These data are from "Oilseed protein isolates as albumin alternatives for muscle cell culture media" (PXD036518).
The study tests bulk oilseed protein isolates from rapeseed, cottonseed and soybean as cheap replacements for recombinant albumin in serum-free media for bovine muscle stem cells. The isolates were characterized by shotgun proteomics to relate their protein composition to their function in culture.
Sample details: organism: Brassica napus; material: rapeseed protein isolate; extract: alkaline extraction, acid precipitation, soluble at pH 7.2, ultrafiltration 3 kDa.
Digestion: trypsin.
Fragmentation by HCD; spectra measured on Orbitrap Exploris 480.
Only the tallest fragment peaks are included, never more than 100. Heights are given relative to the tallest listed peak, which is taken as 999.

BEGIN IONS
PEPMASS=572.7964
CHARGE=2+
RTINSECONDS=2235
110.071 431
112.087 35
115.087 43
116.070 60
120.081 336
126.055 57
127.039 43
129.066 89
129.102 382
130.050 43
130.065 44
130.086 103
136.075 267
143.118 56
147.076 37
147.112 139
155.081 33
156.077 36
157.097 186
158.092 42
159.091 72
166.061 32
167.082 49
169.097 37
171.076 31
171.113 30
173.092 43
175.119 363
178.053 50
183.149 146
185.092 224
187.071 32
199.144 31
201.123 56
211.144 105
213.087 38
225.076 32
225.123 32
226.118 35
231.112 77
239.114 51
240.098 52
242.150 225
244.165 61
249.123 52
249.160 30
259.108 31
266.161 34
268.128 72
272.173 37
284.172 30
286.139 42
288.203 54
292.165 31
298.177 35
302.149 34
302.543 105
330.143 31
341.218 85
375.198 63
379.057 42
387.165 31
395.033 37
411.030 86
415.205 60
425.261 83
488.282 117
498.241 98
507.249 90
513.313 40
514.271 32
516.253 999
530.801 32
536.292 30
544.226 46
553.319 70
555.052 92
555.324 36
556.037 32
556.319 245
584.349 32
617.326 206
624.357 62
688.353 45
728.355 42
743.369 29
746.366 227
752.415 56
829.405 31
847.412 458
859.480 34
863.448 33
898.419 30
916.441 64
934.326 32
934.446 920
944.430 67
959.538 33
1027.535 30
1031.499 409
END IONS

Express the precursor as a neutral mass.
The m/z less the proton mass (1.00728), all multiplied by 2, is 1143.578 Da.

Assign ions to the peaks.
y9²⁺ 516.253
y8 934.446
y7 847.412
y9 1031.499
y1 175.119
y6 746.366
internal PS 185.092
y5 617.326
internal PS-CO 157.097
a2 183.149
y4 488.282
b2 211.144
y9-H2O²⁺ 507.249
internal PST-H2O 268.128
y8-H2O 916.441
y3 375.198
y7-H2O²⁺ 415.205
internal PS-H2O 167.082
internal PSTEE 544.226
y1-NH3 158.092
internal PST 286.139
y6-H2O 728.355
R-NH3 immonium 112.087
b3 298.177
y7-H2O 829.405

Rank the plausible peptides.
#1 IPSTEEIAER, 99%

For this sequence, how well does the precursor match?
Theoretical m/z = 572.7959, thus error = +0.9 ppm.

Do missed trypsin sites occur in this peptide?
Zero missed sites.

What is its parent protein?
5-methyltetrahydropteroyltriglutamate--homocysteine S-methyltransferase (DARMORV10_C02P09490.1, A0A816JVB1, Brassica napus), residues 705 to 714 (not unique: other genes encoding it, 2).

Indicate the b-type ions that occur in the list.
b2 and b3.